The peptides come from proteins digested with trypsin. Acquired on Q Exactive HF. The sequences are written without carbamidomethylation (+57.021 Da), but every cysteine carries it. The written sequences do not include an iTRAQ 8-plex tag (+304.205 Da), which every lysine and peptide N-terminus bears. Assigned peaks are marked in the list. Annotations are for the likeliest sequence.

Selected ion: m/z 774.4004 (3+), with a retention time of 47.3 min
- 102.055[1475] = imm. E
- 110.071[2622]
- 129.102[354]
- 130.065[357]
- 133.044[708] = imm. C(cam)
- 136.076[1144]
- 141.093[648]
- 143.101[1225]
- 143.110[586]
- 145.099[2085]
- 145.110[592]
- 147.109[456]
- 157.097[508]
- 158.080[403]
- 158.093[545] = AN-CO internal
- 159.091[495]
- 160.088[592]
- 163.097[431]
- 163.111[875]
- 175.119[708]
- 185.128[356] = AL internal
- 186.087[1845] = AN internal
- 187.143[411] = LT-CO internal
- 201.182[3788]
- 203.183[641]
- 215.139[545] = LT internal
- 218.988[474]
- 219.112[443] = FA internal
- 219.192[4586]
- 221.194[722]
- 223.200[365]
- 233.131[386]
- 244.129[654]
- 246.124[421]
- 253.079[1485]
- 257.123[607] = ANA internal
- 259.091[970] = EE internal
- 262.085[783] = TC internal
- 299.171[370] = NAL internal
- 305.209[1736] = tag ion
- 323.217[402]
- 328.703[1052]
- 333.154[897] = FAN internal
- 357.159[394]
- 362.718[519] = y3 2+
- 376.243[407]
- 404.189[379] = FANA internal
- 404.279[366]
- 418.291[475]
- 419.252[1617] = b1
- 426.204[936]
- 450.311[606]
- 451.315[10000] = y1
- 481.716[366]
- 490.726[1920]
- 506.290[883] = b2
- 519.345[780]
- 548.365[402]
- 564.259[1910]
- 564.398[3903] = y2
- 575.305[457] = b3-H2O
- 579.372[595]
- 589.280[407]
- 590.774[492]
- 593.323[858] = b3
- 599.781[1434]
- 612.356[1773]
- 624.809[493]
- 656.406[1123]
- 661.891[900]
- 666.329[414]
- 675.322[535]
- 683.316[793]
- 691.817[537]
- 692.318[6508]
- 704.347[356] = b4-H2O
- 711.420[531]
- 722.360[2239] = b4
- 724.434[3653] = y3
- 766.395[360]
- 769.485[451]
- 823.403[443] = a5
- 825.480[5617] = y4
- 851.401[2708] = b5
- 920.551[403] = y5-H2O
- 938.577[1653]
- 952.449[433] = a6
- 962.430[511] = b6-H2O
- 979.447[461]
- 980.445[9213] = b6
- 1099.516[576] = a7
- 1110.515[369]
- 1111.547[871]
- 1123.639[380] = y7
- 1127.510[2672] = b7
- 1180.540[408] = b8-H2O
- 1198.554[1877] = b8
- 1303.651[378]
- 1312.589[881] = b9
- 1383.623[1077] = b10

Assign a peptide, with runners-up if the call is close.
NSSEEEFANALTCIK, 0.99

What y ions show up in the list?
y1, y2, y3, y4 and y7.

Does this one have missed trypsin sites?
None present.

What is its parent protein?
Putative isocitrate dehydrogenase (C7M84_016640, A0A3R7QF28), residues 79 to 93.